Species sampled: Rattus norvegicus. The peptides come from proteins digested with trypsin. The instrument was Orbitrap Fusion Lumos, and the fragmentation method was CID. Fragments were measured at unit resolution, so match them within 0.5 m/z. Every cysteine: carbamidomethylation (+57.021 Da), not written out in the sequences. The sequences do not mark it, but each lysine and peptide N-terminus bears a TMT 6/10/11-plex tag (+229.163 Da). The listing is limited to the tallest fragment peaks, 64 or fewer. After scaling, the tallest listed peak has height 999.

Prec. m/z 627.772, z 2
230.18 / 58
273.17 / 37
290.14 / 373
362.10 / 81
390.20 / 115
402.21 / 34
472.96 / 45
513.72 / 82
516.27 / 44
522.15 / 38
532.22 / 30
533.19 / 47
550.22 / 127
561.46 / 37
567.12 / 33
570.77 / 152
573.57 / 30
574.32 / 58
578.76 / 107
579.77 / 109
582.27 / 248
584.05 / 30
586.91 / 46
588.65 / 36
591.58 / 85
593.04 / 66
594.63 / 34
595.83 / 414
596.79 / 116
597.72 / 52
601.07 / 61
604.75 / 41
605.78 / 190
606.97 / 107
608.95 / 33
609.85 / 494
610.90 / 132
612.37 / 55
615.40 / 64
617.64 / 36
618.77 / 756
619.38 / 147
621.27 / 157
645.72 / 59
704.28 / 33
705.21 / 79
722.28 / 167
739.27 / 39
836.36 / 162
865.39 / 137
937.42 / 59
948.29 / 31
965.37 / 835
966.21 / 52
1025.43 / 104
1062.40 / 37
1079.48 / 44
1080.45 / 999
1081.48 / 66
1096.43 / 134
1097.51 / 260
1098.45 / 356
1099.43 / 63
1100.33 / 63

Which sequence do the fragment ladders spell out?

The precursor appears at m/z 627.772 with charge 2+; its neutral mass is 1253.529 Da.

The y ions, taken from the C-terminus, build up from water plus a proton (19.018):
y2 290.14: +271.12 = possibly D + R (order not shown)
y4 533.19: +243.05 = possibly D + Q, or E + N, or G + W, or R + S (order not shown)
y? 865.39: +332.20 = an unassigned stretch
The last y ion falls 389.15 short of MH+, which corresponds to C(+57.02) with the terminal +229.16

b ions read from the N-terminal end; the starting point is a proton (1.007):
b1 390.20: +389.19 = C(+57.02) with the terminal +229.16
b2 550.22: +160.02 = C(+57.02)
b3 621.27: +71.05 = A
b4 722.28: +101.01 = T
b5 836.36: +114.08 = N
b6 965.37: +129.01 = E
b7 1080.45: +115.08 = D
Taking water and the last b ion from MH+ leaves 156.08 = R

Calculated mass 1253.533 Da; matched peptide CCATNEDR.

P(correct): 0.99
Interpreted peaks: 1080.45 [b7]; 965.37 [b6]; 618.77 [precursor-H2O 2+]; 290.14 [y2]; 722.28 [b4]; 836.36 [b5]; 621.27 [b3]; 865.39 [y7]; 550.22 [b2]; 390.20 [b1]; 362.10 [a1]; 1081.48 [b7 iso1]; 937.42 [a6]; 966.21 [b6 iso1]; 533.19 [y4]; 516.27 [y4-NH3]; 522.15 [a2]; 1062.40 [b7-H2O]; 273.17 [y2-NH3]; 402.21 [y3-NH3]; 704.28 [b4-H2O]; 948.29 [b6-NH3]; 532.22 [b2-H2O]